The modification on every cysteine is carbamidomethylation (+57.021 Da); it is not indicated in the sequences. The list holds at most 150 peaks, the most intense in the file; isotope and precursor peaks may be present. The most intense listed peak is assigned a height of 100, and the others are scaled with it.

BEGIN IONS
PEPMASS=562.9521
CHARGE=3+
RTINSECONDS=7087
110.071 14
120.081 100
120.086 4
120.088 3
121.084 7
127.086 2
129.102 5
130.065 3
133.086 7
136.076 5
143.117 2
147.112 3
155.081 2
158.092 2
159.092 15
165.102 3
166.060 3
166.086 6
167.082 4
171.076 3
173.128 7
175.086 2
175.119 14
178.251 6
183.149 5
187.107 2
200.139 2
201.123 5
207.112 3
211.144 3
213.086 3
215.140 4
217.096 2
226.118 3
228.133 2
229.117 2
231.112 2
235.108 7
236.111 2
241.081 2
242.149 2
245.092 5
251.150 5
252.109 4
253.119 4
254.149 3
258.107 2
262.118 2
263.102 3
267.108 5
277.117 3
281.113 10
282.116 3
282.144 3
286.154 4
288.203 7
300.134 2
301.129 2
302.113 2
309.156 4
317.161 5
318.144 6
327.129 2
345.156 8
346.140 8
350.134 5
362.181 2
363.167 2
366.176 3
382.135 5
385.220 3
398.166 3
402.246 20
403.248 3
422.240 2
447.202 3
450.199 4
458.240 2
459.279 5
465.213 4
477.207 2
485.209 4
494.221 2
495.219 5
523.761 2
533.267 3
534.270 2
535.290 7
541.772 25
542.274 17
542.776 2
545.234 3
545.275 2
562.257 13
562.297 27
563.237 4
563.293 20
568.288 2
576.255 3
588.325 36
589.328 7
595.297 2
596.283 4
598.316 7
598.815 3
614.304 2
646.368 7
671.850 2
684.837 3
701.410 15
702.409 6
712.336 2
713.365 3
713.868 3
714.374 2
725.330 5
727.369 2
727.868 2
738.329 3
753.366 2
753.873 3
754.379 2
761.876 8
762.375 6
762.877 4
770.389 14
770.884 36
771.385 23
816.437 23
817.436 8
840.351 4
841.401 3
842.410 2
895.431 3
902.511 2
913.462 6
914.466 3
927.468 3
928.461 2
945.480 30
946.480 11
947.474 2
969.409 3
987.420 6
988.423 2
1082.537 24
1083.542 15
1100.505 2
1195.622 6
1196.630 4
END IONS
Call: FNT(-h2o)FIHEDIWNIR
Posterior probability: 40%
Could also be: none of these, probability 60%
Observed mass: 1685.834 Da
Interpreted peaks: 120.08 (Imm-F); 588.33 (y4); 945.48 (y7); 541.77 (y8^2); 1082.54 (y8); 816.44 (y6); 402.25 (y3); 542.27 (y8^2 M+1); 701.41 (y5); 159.09 (Imm-W); 1083.54 (y8 M+1); 110.07 (Imm-H); 770.39 (y12^2); 175.12 (y1); 946.48 (y7 M+1); 345.16 (b3); 817.44 (y6 M+1); 761.88 (y12-17^2); 589.33 (y4 M+1); 121.08 (Imm-F M+1); 288.20 (y2); 598.32 (y9^2); 702.41 (y5 M+1); 762.38 (y12-17^2 M+1); 1195.62 (y9); 317.16 (a3); 382.14 (internal HED); 267.11 (internal HE); 251.15 (internal IH); 245.09 (b2-17); 495.22 (internal IHED); 201.12 (internal DI-28); 286.15 (y4-17^2); 485.21 (b8-17^2); 762.88 (y12-17^2 M+2); 1196.63 (y9 M+1); 713.87 (y11^2 M+1); 713.37 (y11^2); 927.47 (y7-18); 403.25 (y3 M+1); 385.22 (y3-17); 969.41 (b8-17); 598.82 (y9^2 M+1); 458.24 (internal NT(-h2o)FI); 301.13 (internal WN); 231.11 (internal T(-h2o)F); 262.12 (b2); 200.14 (internal NI-28); 158.09 (y1-17); 229.12 (internal DI); 714.37 (y11^2 M+2); 542.78 (y8^2 M+2); 228.13 (internal NI); 671.85 (y10^2)

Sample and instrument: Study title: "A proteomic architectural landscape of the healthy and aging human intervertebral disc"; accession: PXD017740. Derived from Homo sapiens. The protease used was trypsin. Measured on Orbitrap Fusion Lumos (HCD).